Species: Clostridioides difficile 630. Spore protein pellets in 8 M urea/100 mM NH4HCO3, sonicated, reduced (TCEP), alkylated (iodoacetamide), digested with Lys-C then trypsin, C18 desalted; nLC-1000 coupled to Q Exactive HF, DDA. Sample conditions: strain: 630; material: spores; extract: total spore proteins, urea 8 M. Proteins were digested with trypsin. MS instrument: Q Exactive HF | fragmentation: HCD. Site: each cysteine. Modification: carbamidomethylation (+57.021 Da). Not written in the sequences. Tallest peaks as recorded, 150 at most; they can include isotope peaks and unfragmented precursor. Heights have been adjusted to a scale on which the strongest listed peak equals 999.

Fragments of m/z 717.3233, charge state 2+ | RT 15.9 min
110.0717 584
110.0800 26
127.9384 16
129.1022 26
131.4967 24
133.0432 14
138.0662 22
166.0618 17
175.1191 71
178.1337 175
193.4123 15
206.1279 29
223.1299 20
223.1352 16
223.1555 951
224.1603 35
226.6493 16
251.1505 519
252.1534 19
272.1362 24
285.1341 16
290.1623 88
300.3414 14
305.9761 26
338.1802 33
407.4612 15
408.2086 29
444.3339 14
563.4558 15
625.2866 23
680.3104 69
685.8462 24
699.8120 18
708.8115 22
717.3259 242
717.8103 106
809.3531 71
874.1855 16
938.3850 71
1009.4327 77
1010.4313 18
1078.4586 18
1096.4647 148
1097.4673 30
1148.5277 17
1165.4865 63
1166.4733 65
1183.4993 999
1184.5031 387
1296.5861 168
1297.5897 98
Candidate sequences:
1) HISSAEENNYNR [0.99]
Mods: none
Formula: C58H88N20O23
Calculated monoisotopic mass: 1432.6331 Da
Error: -0.7 ppm
Share of listed intensity explained: 86%
Cleavages seen: 8 of 11
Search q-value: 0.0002
Protein: Cell wall hydrolase/autolysin (CD630_09720, Q183X8)
Taxon: Clostridioides difficile
Stretches of unproven order: N8-N11
Marked peaks: Imm-H 110.0717 | y1 175.1191 | a2 223.1555 | a2 isotope 224.1603 | b2 251.1505 | b2 isotope 252.1534 | y2-NH3 272.1362 | b3 338.1802 | b6 625.2866 | y5 680.3104 | p-NH3 2+ 708.8115 | p 2+ 717.3259 | y6 809.3531 | y7 938.3850 | y8 1009.4327 | y8 isotope 1010.4313 | y9-H2O 1078.4586 | y9 1096.4647 | y9 isotope 1097.4673 | y10-H2O 1165.4865 | y10-NH3 1166.4733 | y10 1183.4993 | y10 isotope 1184.5031 | y11 1296.5861 | y11 isotope 1297.5897